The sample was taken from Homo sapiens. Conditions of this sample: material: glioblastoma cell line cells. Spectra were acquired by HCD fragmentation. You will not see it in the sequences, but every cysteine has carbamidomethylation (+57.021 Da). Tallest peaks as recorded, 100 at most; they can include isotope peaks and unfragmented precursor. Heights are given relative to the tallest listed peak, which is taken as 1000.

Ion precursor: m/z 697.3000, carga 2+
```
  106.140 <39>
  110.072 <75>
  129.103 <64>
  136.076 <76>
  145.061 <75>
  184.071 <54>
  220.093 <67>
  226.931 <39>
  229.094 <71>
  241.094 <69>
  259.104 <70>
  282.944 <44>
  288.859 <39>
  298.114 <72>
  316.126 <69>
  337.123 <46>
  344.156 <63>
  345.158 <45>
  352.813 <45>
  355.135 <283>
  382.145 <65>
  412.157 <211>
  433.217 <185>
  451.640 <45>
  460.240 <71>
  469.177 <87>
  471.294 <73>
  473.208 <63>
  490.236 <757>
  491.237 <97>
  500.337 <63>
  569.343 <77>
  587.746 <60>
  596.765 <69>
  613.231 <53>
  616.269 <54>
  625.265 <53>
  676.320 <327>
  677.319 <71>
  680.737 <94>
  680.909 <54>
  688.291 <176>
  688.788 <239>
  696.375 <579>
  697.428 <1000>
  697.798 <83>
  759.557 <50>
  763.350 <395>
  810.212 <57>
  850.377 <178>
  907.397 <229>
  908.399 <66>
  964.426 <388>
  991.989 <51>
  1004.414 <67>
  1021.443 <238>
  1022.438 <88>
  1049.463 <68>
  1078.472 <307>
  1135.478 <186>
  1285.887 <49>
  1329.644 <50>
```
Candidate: SGGGGGGGGSSWGGRSN
Confidence in the match: 0.99
Not ruled out: none
Modifications: none
Formula: C53H80N22O23
Calculated mass: 1392.5767 Da
Mass error: +6.3 ppm
Cleavages seen: 13 of 16
Protein match: Heterogeneous nuclear ribonucleoprotein A0 (HNRNPA0, Q13151)
Residues: 270-286
Taxon: Homo sapiens
Measured neutral mass: 1392.585 Da
Fragment assignments:
- 145.061: b2
- 184.071: b3-H2O
- 220.093: y2
- 229.094: GGGG internal
- 241.094: b4-H2O
- 259.104: b4
- 298.114: b5-H2O
- 316.126: b5
- 355.135: b6-H2O
- 412.157: b7-H2O
- 433.217: y4
- 469.177: b8-H2O
- 473.208: y5-NH3
- 490.236: y5
- 491.237: y5 isotope
- 587.746: b15++
- 596.765: y14++
- 613.231: b10-H2O
- 616.269: y15-H2O++
- 625.265: y15++
- 676.320: y6
- 677.319: y6 isotope
- 688.291: parent-H2O++
- 688.788: parent-NH3++
- 763.350: y7
- 850.377: y8
- 907.397: y9
- 908.399: y9 isotope
- 964.426: y10
- 1004.414: y11-NH3
- 1021.443: y11
- 1022.438: y11 isotope
- 1078.472: y12
- 1135.478: y13